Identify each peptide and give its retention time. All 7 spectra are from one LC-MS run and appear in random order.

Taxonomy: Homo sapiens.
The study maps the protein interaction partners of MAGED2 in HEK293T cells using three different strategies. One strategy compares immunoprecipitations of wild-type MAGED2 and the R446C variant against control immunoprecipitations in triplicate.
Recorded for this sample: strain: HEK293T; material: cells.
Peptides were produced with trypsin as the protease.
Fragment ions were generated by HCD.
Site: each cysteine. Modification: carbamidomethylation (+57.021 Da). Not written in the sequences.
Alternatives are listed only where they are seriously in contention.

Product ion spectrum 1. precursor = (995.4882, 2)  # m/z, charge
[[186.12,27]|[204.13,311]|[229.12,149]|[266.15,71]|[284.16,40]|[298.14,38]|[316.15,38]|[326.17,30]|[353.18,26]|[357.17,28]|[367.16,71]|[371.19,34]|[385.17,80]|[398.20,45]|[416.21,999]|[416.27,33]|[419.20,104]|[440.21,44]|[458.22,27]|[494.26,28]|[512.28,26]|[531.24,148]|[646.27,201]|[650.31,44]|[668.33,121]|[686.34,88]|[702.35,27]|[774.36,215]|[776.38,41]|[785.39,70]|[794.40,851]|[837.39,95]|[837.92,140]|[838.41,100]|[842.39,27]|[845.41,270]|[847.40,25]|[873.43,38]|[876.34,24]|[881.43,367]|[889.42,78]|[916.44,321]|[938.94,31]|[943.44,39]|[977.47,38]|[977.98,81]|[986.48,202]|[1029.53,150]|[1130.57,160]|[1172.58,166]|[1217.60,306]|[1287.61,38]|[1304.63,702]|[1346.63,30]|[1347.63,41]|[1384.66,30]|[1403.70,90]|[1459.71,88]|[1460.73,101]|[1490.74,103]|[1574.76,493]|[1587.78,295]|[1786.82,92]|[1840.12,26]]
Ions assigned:
- 204.13: y2
- 416.21: y4
- 531.24: y5
- 646.27: y6
- 774.36: y7
- 845.41: y8
- 916.44: y9
- 1029.53: y10
- 1130.57: y11
- 1217.60: y12
- 1304.63: y13
- 1403.70: y14
- 702.35: y14++
- 1490.74: y15
- 1587.78: y16
- 794.40: y16++
- 837.92: y17++
- 881.43: y18++
- 938.94: y19++
- 229.12: b2
- 316.15: b3
- 686.34: b7
- 1459.71: b15
- 1574.76: b16
- 1786.82: b18
- 186.12: y2-H2O
- 398.20: y4-H2O
- 1287.61: y13-NH3
- 785.39: y16-H2O++
- 298.14: b3-H2O
- 385.17: b4-H2O
- 668.33: b7-H2O
- 842.39: b9-H2O
- 943.44: b10-H2O
- 986.48: prec-H2O++
- 266.15: int PSV-H2O
- 284.16: int PSV
- 371.19: int SPSV
- 458.22: int PSVSS
Likeliest peptide: LDSSPSVSSTLAAKDDPDGK (confident)
RT (min): 55.6

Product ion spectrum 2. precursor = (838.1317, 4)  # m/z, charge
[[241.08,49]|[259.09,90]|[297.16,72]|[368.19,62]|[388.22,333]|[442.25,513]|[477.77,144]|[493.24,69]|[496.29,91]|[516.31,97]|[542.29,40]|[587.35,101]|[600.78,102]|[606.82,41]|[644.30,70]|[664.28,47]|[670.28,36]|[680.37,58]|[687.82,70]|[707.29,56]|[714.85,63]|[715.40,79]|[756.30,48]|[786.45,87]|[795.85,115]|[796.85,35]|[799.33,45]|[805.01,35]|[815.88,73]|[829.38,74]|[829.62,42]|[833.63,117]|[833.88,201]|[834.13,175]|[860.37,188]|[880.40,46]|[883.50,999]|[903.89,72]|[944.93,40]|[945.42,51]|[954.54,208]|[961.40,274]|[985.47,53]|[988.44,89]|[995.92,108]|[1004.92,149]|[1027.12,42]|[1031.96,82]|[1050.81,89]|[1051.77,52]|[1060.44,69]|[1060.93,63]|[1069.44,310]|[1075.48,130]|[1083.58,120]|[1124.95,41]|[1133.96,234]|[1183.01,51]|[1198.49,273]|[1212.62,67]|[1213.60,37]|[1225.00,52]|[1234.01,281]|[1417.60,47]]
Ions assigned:
- 388.22: y4
- 516.31: y5
- 587.35: y6
- 786.45: y8
- 883.50: y9
- 442.25: y9++
- 954.54: y10
- 477.77: y10++
- 1083.58: y11
- 542.29: y11++
- 1212.62: y12
- 606.82: y12++
- 714.85: y14++
- 815.88: y16++
- 880.40: y17++
- 944.93: y18++
- 988.44: y19++
- 1031.96: y20++
- 1075.48: y21++
- 1183.01: y23++
- 1027.12: y29+++
- 1050.81: y30+++
- 985.47: b9
- 493.24: b9++
- 600.78: b11++
- 644.30: b12++
- 687.82: b13++
- 795.85: b15++
- 860.37: b16++
- 903.89: b17++
- 961.40: b18++
- 1004.92: b19++
- 670.28: b19+++
- 1069.44: b20++
- 1133.96: b21++
- 756.30: b21+++
- 1198.49: b22++
- 799.33: b22+++
- 1234.01: b23++
- 1417.60: b27++
- 995.92: b19-H2O++
- 1060.44: b20-H2O++
- 1060.93: b20-NH3++
- 1124.95: b21-H2O++
- 1225.00: b23-H2O++
- 833.63: prec-H2O++++
- 833.88: prec-NH3++++
- 241.08: int EE-H2O
- 259.09: int EE
- 297.16: int PAQ
- 368.19: int APAQ
- 496.29: int PAQAK
- 834.13: prec-NH3++++ isotope
- 945.42: y18++ isotope
Likeliest peptide: AQAGKREEDSQSSSEESDSEEEAPAQAKPSGK (confident)
RT (min): 20.2

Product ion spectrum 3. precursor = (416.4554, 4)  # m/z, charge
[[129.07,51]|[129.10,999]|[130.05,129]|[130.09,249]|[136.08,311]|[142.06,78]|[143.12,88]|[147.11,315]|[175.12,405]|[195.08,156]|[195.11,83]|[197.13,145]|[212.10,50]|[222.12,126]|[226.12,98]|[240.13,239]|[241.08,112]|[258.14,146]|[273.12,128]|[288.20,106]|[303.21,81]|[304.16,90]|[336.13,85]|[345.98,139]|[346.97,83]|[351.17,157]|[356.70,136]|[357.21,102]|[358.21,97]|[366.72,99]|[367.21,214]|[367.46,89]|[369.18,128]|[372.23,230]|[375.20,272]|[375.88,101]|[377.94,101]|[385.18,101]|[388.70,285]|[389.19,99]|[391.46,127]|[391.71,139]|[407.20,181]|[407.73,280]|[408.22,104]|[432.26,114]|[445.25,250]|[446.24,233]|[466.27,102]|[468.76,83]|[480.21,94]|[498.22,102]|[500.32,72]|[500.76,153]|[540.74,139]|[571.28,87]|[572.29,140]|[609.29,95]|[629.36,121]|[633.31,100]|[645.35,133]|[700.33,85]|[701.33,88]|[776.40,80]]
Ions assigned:
- 147.11: y1
- 372.23: y3
- 500.32: y4
- 629.36: y5
- 776.40: y6
- 388.70: y6++
- 445.25: y7++
- 258.14: b2
- 129.10: y1-H2O
- 130.09: y1-NH3
- 356.70: y6-CH4SO++
- 500.76: y8-H2O++
- 240.13: b2-H2O
- 369.18: b3-H2O
- 498.22: b4-H2O
Likeliest peptide: EKEEEELM(+15.99)EKPQK (confident)
RT (min): 19.9

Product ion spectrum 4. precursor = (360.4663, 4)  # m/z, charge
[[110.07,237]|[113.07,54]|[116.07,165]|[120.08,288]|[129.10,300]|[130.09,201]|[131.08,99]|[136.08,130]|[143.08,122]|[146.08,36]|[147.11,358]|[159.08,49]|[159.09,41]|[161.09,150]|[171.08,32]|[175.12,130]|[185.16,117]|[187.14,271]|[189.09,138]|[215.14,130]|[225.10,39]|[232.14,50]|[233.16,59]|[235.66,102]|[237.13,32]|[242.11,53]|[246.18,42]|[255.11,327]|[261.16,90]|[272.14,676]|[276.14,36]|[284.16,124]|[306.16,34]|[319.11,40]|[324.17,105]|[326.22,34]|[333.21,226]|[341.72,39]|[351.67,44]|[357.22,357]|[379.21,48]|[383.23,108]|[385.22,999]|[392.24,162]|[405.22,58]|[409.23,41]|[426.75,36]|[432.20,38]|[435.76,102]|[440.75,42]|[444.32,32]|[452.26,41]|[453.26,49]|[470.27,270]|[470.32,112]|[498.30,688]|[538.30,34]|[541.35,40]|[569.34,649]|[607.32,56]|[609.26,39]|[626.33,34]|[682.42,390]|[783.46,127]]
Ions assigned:
- 147.11: y1
- 246.18: y2
- 333.21: y3
- 470.27: y4
- 682.42: y6
- 341.72: y6++
- 783.46: y7
- 392.24: y7++
- 272.14: b2
- 385.22: b3
- 498.30: b4
- 569.34: b5
- 379.21: b7++
- 435.76: b8++
- 129.10: y1-H2O
- 130.09: y1-NH3
- 452.26: y4-H2O
- 383.23: y7-H2O++
- 255.11: b2-NH3
- 426.75: b8-H2O++
- 357.22: a3
- 541.35: a5
- 131.08: int AS-CO
- 159.08: int AS
- 161.09: int ST-CO
- 171.08: int ST-H2O
- 187.14: int TL-CO
- 189.09: int ST
- 215.14: int TL
- 225.10: int HS
- 237.13: int VH
- 306.16: int VHS-H2O
- 324.17: int VHS
- 110.07: immonium H
Likeliest peptide: DRLLASTLVHSVK (confident)
RT (min): 74.8

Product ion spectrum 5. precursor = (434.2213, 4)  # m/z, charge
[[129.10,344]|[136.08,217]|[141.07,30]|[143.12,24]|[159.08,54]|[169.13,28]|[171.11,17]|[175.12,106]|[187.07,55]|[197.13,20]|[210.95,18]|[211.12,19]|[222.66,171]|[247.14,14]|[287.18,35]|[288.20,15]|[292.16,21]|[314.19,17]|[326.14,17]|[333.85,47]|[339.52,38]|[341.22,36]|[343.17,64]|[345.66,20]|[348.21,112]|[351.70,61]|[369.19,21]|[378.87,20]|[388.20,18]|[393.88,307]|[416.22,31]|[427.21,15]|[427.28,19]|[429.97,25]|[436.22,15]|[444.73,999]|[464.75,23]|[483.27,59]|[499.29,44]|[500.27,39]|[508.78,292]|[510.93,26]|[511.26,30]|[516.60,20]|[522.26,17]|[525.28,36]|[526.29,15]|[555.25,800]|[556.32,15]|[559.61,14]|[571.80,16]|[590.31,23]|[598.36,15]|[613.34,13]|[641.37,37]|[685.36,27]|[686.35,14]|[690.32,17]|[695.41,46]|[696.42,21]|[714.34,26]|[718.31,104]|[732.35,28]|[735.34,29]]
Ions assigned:
- 175.12: y1
- 222.66: y3++
- 287.18: y4++
- 351.70: y5++
- 416.22: y6++
- 444.73: y7++
- 508.78: y8++
- 339.52: y8+++
- 590.31: y9++
- 393.88: y9+++
- 516.60: y12+++
- 559.61: y13+++
- 187.07: b2
- 343.17: b3
- 555.25: b5
- 718.31: b6
- 314.19: y2-NH3
- 427.28: y3-NH3
- 556.32: y4-NH3
- 685.36: y5-NH3
- 436.22: y7-NH3++
- 500.27: y8-NH3++
- 326.14: b3-NH3
- 159.08: a2
- 690.32: a6
- 429.97: prec-NH3++++
- 292.16: int YK
- 369.19: int RPD
- 136.08: immonium Y
Likeliest peptide: GERPDYKGEEELRR (confident)
RT (min): 27.8

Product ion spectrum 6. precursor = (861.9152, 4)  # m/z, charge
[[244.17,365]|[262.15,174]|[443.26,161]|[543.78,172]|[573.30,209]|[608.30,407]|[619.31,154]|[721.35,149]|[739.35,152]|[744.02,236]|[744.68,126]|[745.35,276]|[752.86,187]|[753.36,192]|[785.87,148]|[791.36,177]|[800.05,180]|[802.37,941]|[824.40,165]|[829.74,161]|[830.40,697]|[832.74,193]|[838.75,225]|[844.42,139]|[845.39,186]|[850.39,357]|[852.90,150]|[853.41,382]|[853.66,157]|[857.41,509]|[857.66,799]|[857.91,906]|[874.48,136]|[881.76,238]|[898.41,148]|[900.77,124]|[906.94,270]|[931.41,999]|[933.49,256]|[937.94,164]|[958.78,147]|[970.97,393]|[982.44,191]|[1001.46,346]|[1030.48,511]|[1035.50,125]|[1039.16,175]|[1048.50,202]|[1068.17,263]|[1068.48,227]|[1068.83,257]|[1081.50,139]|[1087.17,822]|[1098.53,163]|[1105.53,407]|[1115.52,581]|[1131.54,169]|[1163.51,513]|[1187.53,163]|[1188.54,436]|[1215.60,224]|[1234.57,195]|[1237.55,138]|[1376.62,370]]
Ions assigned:
- 244.17: y2
- 573.30: y5
- 745.35: y7
- 802.37: y8
- 931.41: y9
- 1030.48: y10
- 1131.54: y11
- 1188.54: y12
- 1376.62: y14
- 752.86: y15++
- 937.94: y18++
- 1115.52: y21++
- 744.02: y21+++
- 1237.55: y23++
- 982.44: y28+++
- 1001.46: y29+++
- 1039.16: y30+++
- 1068.17: y31+++
- 1087.17: y32+++
- 443.26: b5
- 543.78: b12++
- 1215.60: b13
- 608.30: b13++
- 721.35: b15++
- 785.87: b16++
- 850.39: b17++
- 906.94: b18++
- 970.97: b19++
- 838.75: b25+++
- 881.76: b26+++
- 900.77: b27+++
- 857.41: prec-H2O++++
- 857.66: prec-NH3++++
- 753.36: y15++ isotope
- 857.91: prec-NH3++++ isotope
Likeliest peptide: GKGSLGSQGAKDEPEEELQKGMGTVEGGDQSNPK (confident)
RT (min): 70.3

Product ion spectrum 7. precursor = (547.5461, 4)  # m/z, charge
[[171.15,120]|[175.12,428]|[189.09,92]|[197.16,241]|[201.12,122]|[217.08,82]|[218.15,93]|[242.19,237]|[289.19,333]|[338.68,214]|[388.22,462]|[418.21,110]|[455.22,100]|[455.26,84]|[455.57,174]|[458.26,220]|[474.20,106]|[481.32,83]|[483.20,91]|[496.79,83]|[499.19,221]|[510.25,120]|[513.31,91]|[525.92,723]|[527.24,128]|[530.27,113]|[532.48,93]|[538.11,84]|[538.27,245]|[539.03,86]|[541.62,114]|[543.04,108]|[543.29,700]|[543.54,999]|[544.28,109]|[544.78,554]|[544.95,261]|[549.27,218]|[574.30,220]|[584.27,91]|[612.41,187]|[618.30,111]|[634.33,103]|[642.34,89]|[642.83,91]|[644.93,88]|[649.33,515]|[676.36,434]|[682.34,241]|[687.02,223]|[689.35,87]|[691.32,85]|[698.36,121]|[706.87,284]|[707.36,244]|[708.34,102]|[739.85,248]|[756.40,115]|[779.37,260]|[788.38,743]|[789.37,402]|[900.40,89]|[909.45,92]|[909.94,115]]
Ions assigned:
- 218.15: y2
- 289.19: y3
- 676.36: y7
- 338.68: y7++
- 388.22: y8++
- 510.25: y10++
- 574.30: y11++
- 682.34: y13++
- 455.22: y13+++
- 739.85: y14++
- 788.38: y15++
- 525.92: y15+++
- 909.45: y17++
- 649.33: y18+++
- 687.02: y19+++
- 242.19: b2
- 612.41: b5
- 642.34: b11++
- 706.87: b12++
- 756.40: b13++
- 201.12: y2-NH3
- 779.37: y15-H2O++
- 698.36: b12-NH3++
- 543.04: prec-H2O++++
- 543.29: prec-NH3++++
- 189.09: int SE-CO
- 217.08: int SE
- 543.54: prec-NH3++++ isotope
- 909.94: y17++ isotope
Likeliest peptide: KIKIEPDSEKDEVKGSDAAK (confident)
RT (min): 28.3